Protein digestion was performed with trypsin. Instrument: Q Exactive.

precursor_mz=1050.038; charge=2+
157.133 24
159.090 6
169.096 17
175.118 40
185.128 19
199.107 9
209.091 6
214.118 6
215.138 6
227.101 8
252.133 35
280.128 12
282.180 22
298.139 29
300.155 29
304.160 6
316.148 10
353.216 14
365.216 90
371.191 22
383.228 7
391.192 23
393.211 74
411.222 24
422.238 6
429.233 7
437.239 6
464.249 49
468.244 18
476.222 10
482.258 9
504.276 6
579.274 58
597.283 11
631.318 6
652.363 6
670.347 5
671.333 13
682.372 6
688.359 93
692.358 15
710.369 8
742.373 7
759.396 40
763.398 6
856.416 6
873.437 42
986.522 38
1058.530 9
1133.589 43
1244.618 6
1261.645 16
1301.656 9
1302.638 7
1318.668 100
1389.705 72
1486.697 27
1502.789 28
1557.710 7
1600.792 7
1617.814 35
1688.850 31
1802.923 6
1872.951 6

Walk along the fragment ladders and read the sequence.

From precursor m/z 1050.038 and charge 2+, the neutral mass comes to 2098.061 Da.

y series, reading in from the C-terminus, initial value water plus a proton (19.018):
y1 175.118: +156.100 = R
y2 304.160: +129.042 = E
y3 391.192: +87.032 = S
y4 504.276: +113.084 = L/I
y6 688.359: +184.083 = maybe P + S; order not shown
y7 759.396: +71.037 = A
y8 873.437: +114.041 = N
y9 986.522: +113.085 = L/I
y10 1133.589: +147.067 = F
y11 1261.645: +128.056 = Q
y12 1318.668: +57.023 = G
y13 1389.705: +71.037 = A
y14 1502.789: +113.084 = L/I
y15 1617.814: +115.025 = D
y16 1688.850: +71.036 = A
Final y -> MH+: 410.22 = a gap of unknown composition

Take a proton (1.007) as the start and read the b series from the N-terminus:
b2 227.101: +226.094 = maybe E + P; order not shown
b3 298.139: +71.038 = A
b4 411.222: +113.083 = L/I
b5 482.258: +71.036 = A
b6 597.283: +115.025 = D
b7 710.369: +113.086 = L/I

Sequence with mass gaps: [226.094 Da]ALADLAGQFLNA[184.083 Da]LSER. L = Leu or Ile.

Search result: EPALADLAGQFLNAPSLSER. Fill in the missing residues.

- EP: calculated 226.095, observed 226.094
- PS: calculated 184.085, observed 184.083
Whole peptide: calculated 2098.069 Da, measured 2098.061.

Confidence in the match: near certain
Assignments: 157.133 is int AL-CO; 169.096 is int PA; 175.118 is y1; 185.128 is int AL; 199.107 is a2; 209.091 is b2-H2O; 227.101 is b2; 280.128 is b3-H2O; 282.180 is int PAL; 298.139 is b3; 300.155 is int LAD; 304.160 is y2; 353.216 is int PALA; 371.191 is int ALAD; 383.228 is a4; 391.192 is y3; 393.211 is b4-H2O; 411.222 is b4; 464.249 is b5-H2O; 468.244 is int PALAD; 482.258 is b5; 504.276 is y4; 579.274 is b6-H2O; 597.283 is b6; 670.347 is y6-H2O; 671.333 is y6-NH3; 682.372 is a7; 688.359 is y6; 692.358 is b7-H2O; 710.369 is b7; 742.373 is y7-NH3; 759.396 is y7; 763.398 is b8-H2O; 856.416 is y8-NH3; 873.437 is y8; 986.522 is y9; 1133.589 is y10; 1244.618 is y11-NH3; 1261.645 is y11; 1318.668 is y12; 1389.705 is y13; 1502.789 is y14; 1600.792 is y15-NH3; 1617.814 is y15; 1688.850 is y16